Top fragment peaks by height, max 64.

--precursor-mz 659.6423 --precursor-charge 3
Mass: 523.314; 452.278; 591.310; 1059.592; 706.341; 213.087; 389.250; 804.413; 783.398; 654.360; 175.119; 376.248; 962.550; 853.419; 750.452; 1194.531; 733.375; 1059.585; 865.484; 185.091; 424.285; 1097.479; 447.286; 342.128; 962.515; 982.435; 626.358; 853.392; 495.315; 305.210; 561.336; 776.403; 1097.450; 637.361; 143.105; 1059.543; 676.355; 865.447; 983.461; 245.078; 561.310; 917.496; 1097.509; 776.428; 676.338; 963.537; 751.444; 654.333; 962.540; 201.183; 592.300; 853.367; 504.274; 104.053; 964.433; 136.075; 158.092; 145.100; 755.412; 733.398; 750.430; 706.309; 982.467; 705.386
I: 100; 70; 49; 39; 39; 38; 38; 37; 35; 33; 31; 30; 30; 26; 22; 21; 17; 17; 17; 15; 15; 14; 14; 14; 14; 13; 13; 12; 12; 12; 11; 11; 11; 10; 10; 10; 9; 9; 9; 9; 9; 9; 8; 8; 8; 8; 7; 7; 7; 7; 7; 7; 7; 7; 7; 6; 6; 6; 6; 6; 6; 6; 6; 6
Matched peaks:
m/z 523.314: b2
m/z 452.278: b1
m/z 591.310: y5
m/z 706.341: y6
m/z 213.087: internal-PD
m/z 389.250: y3
m/z 783.398: b4
m/z 654.360: b3
m/z 175.119: y1
m/z 1194.531: y10
m/z 185.091: internal-PD-CO
m/z 424.285: a1
m/z 1097.479: y9
m/z 342.128: internal-EPD
m/z 982.435: y8
m/z 626.358: a3
m/z 853.392: y7
m/z 495.315: a2
m/z 305.210: whole tag
m/z 245.078: internal-DE
m/z 504.274: y4
m/z 104.053: imm M
m/z 964.433: y8-H2O
m/z 158.092: y1-NH3
Best candidate: [+304.2054]-FAMEPDEFDSDTLR, 0.99
Chemical formula: C79[13C]7H129N20[15N]O30S
Calculated mass: 1975.9140 Da
Mass error: -4.5 ppm
Intensity explained: 55%
Backbone bonds with an ion: 12 of 13
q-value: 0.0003
From protein: Protein disulfide-isomerase (PDIA4, A0ABI8A4T8)
Residues: 636-649
Taxon: Felis catus
Observed mass: 1975.905 Da
Order taken from the database: T12-L13

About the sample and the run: The sample derives from Felis catus. Experimental condition: time: 7 days post-infection. Digest: trypsin. The experiment used TripleTOF 5600 as its mass spectrometer.